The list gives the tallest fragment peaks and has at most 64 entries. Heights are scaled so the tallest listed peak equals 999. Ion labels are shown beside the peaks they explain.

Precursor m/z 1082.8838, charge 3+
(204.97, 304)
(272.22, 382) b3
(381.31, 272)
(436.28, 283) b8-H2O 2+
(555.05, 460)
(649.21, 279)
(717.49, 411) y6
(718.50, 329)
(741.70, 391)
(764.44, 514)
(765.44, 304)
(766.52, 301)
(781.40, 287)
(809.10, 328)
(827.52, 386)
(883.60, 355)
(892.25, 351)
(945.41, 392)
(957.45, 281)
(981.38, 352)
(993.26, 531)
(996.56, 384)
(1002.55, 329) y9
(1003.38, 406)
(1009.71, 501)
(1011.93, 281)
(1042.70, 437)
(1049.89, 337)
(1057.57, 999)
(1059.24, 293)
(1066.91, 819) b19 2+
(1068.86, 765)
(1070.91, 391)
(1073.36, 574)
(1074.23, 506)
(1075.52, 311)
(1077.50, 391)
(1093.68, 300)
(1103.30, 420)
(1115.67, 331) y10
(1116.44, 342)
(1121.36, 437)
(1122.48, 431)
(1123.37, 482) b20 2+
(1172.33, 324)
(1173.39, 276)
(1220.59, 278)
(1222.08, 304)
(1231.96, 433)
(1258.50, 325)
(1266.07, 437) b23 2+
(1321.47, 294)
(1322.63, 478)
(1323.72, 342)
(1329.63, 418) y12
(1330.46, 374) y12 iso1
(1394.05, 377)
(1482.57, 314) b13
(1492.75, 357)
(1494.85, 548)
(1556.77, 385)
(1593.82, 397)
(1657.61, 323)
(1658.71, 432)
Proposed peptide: TAVIDHHN[+0.9840]YDISDLGQHTLIVADTENLLK (doubtful); TAVIDHHNYDISDLGQHTLIVADTENLLK as its M+1 isotope (doubtful); TAVIDHHNYDISDLGQ[+0.9840]HTLIVADTENLLK (doubtful)
Measured neutral mass: 3245.630 Da

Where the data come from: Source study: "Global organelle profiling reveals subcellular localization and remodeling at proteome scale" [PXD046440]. Species listed for the study: Homo sapiens and Human coronavirus OC43. Recorded for this sample: strain: HEK293; material: cells. Cleaved with trypsin. Precursors were fragmented using HCD; instrument: Orbitrap Fusion Lumos. Fragment tolerance: 0.5 m/z.